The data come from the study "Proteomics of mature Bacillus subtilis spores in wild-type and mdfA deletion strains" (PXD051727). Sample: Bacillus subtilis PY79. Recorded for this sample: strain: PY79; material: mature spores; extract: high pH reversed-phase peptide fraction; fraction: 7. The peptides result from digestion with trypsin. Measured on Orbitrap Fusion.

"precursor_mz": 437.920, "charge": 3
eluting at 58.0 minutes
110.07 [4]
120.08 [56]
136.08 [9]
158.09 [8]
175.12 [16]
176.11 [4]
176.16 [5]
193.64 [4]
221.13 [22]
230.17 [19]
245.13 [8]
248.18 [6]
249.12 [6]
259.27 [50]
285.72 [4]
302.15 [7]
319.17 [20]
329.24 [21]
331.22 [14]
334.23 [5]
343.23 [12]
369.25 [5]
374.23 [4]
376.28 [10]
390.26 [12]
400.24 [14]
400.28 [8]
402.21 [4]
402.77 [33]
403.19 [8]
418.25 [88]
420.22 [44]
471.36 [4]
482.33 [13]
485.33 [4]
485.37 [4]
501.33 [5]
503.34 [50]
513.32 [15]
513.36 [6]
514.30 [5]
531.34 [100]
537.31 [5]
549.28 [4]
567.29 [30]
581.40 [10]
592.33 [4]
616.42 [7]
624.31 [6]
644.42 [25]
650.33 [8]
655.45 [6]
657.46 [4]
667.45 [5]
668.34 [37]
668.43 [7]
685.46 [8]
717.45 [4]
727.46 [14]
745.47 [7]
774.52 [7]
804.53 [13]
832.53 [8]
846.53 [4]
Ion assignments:
ion	m/z
immonium F	120.08
y1-NH3+	158.09
y1+	175.12
TF-CO internal	221.13
intact tag	230.17
y2-NH3+	245.13
TF internal	249.12
y3-NH3+	302.15
y3+	319.17
b1+	331.22
a2+	390.26
b2-H2O+	400.24
y4-H2O+	402.21
y4-NH3+	403.19
b2+	418.25
y4+	420.22
a3+	503.34
b3-H2O+	513.32
b3+	531.34
y5-H2O+	549.28
y5+	567.29
a4+	616.42
b4+	644.42
y6-H2O+	650.33
y6+	668.34
b5-H2O+	727.46
b5+	745.47
Rank 1: (+229.16)-TSLITFTGSR
How sure: 99%
Monoisotopic mass: 1310.7397 Da
Explained intensity: 67%
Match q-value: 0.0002
Source protein: 1-pyrroline-5-carboxylate dehydrogenase 2 (putC, P94391)
Location: 251-260
Protein's organism: Bacillus subtilis
Observed mass: 1310.738 Da